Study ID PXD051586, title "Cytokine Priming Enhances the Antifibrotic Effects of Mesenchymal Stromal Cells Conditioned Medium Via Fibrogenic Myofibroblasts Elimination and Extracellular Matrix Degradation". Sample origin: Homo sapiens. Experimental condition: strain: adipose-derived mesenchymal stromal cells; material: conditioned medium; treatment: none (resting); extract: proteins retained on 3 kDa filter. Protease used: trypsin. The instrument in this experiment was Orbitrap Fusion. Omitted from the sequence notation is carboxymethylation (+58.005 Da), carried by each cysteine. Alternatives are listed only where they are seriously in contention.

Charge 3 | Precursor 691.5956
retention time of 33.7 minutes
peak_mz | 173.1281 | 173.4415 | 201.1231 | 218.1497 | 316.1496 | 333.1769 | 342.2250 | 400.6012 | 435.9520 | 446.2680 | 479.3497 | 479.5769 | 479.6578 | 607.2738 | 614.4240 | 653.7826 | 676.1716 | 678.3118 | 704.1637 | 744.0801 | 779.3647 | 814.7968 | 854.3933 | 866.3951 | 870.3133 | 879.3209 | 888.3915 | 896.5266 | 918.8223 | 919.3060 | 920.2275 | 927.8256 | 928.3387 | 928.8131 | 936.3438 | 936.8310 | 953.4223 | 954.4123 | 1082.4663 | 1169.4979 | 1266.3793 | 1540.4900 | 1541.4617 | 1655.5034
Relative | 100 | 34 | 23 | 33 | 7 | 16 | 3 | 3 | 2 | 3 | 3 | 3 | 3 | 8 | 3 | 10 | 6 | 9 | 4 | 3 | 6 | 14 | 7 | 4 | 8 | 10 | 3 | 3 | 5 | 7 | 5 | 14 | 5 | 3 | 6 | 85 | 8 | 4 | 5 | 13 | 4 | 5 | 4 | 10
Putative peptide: SLDECCHSESSTACLN(+0.98)AK [0.99]
PTMs: deamidation on N16
Chemical formula: C79H125N21O38S3
Error: -0.3 ppm
Share of listed intensity explained: 74%
Bond coverage: 13 of 17
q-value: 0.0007
Precursor neutral mass: 2071.765 Da
Residues whose order the peaks leave open: S1-L2, C14-L15, A17-K18
Annotated peaks: 173.1281 a2 | 201.1231 b2 | 218.1497 y2 | 316.1496 b3 | 333.1769 y3 | 607.2738 y5 | 653.7826 y12++ | 678.3118 y6 | 779.3647 y7 | 814.7968 y14++ | 866.3951 y8 | 870.3133 y15-H2O++ | 879.3209 y15++ | 919.3060 b16-H2O++ | 927.8256 y16-H2O++ | 936.8310 y16++ | 953.4223 y9 | 1082.4663 y10 | 1169.4979 y11